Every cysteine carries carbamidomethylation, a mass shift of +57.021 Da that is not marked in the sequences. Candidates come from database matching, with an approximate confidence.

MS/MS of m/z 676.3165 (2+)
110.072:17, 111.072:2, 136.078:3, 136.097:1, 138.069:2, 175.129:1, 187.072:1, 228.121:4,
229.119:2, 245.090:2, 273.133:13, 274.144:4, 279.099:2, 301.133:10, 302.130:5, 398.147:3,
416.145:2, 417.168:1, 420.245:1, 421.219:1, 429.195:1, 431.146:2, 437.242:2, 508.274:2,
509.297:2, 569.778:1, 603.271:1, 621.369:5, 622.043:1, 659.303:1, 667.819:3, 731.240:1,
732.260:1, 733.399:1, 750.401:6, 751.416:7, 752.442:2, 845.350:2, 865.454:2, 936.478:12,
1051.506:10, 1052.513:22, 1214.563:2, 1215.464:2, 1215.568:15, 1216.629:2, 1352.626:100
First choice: HYDADEIAYVR (99%)
PTMs: none | Molecular formula: C60H86N16O20 | Mass error: -1.5 ppm | Explained intensity: 30% | Backbone bonds with an ion: 7 of 10 | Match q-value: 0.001
Fragment matches: 437.242 y3, 621.369 y5, 750.401 y6, 865.454 y7, 936.478 y8, 1051.506 y9, 1214.563 y10, 301.133 b2, 733.399 y6-17, 398.147 b3-18, 273.133 a2, 429.195 int. ADEI, 110.072 H immonium, 136.078 Y immonium

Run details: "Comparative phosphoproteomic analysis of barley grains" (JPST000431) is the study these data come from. Recorded for this sample: organism: Hordeum vulgare; material: seed embryo; extract: phosphopeptide enrichment (HAMMOC). Enzyme used for proteolysis: trypsin. What were the spectra measured on? TripleTOF 5600.